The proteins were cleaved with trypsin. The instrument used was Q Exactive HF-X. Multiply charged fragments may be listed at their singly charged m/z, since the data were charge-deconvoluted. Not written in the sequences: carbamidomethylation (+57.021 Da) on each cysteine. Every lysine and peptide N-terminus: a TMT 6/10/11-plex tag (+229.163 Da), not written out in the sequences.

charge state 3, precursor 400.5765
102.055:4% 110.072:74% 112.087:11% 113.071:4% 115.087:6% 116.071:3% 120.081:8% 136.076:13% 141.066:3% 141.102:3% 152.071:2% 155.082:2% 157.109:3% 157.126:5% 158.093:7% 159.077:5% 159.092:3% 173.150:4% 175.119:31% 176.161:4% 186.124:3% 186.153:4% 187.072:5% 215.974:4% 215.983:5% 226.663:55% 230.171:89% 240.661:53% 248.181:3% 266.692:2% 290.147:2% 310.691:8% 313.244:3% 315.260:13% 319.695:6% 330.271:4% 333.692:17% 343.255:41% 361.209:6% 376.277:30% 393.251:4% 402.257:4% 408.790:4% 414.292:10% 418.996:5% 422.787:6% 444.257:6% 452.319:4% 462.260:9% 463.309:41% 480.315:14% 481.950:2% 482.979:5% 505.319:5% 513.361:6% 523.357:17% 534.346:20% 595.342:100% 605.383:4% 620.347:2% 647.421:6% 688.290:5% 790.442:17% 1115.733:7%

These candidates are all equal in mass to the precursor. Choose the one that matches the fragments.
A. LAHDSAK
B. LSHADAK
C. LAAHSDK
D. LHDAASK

D, peptide LHDAASK. Number of matched b and y ions: 5 for A, 3 for B, 3 for C and 9 for D.

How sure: 99%
Peak assignments: 376.277 = y(1); 463.309 = y(2); 534.346 = y(3); 605.383 = y(4); 343.255 = b(1); 480.315 = b(2); 240.661 = b(2)++; 595.342 = b(3); 333.692 = b(4)++; 315.260 = a(1); 452.319 = a(2); 141.066 = int. AS-H2O; 159.077 = int. AS; 187.072 = int. DA; 110.072 = Imm-H; 230.171 = cleaved tag